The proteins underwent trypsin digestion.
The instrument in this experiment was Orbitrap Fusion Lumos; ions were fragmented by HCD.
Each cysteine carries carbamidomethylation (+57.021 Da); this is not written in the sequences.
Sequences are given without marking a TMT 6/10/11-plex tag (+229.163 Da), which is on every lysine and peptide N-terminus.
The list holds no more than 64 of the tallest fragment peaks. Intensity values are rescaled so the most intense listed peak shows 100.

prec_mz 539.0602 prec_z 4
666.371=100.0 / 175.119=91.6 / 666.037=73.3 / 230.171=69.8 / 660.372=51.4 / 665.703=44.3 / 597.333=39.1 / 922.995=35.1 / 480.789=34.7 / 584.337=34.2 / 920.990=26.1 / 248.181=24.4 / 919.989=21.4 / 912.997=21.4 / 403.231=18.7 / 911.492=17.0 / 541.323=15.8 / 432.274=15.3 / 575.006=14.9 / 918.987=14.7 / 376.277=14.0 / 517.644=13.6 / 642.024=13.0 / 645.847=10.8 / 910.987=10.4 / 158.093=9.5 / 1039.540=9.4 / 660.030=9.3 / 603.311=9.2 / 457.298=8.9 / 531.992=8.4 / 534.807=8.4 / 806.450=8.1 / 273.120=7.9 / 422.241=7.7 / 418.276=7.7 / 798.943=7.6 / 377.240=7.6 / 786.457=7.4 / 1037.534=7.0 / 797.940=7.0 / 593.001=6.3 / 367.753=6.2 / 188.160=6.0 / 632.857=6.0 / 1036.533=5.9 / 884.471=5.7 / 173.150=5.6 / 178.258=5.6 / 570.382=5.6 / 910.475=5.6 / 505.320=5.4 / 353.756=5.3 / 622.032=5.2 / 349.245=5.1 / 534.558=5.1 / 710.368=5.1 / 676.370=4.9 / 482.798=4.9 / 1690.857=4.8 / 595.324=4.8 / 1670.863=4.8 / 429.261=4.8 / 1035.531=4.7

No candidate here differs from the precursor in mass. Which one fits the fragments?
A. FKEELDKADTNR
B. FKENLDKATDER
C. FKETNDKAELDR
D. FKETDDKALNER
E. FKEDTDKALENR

Choice C (FKETNDKAELDR). Number of matched b and y ions: 8 for A, 8 for B, 18 for C, 10 for D and 8 for E.

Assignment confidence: 99%
Assignments: y1 175.119; y3 403.231; y5 603.311; y6++ 480.789; y8++ 595.324; y9++ 645.847; y10++ 710.368; y11+++ 593.001; b1 377.240; b2++ 367.753; b3++ 432.274; b4++ 482.798; b6++ 597.333; b7+++ 517.644; b8+++ 541.323; b9+++ 584.337; b10+++ 622.032; b11+++ 660.372; y1-NH3 158.093; y2-NH3 273.120; a1 349.245; precursor-H2O++++ 534.558; precursor-NH3++++ 534.807; cleaved tag 230.171